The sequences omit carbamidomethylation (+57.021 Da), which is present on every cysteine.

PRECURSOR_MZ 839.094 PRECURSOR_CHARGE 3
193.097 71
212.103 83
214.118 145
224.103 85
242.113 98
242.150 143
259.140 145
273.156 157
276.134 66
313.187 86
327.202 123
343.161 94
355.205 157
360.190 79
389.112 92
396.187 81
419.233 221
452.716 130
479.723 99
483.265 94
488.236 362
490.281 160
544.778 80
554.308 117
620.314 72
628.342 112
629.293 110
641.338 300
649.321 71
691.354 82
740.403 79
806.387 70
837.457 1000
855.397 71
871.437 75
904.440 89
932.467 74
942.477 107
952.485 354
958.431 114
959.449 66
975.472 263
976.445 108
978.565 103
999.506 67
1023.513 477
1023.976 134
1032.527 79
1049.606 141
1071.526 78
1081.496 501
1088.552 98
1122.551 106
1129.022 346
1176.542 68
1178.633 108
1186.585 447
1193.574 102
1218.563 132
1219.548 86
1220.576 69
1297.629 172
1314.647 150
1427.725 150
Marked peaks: 355.205 y3 +HAK; 483.265 y4 +Q; 554.308 y5 +A; 641.338 y6 +S; 740.403 y7 +V; 837.457 y8 +P; 419.233 y8^2; 952.485 y9 +D; 1023.513 y10 +A; 1186.585 y11 +Y; 1314.647 y12 +Q; 1427.725 y13 +L; 273.156 b2 +[Carbamyl]-TK; 629.293 b5 +NNQ; 452.716 b7^2 +FQ; 975.472 b8 +A; 488.236 b8^2; 1088.552 b9 +L; 544.778 b9^2; 1297.629 y12-17; 649.321 y12-17^2; 999.506 y18-17^2; 958.431 b8-17; 479.723 b8-17^2; 1071.526 b9-17; 242.150 internal LQ; 276.134 internal QF; 313.187 internal QAL; 620.314 internal PVSAQH
Putative peptide: [Carbamyl]-TKNNQFQALLQYADPVSAQHAK
Estimated probability: 99%
Modifications: carbamylation on the N-terminus
Elemental formula: C110H171N33O35
Intensity explained: 58%
Cleavages seen: 15 of 21
Source protein: Polypyrimidine tract-binding protein 1 (PTBP1, P26599)
Position in protein: 217-238
Species: Homo sapiens
Precursor neutral mass: 2514.260 Da
Residues the ladder does not order: T1-K2, N3-Q5, F6-Q7, H20-K22

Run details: Sampled organism(s): Homo sapiens. Recorded for this sample: strain: LoVo. Fragmentation technique: HCD.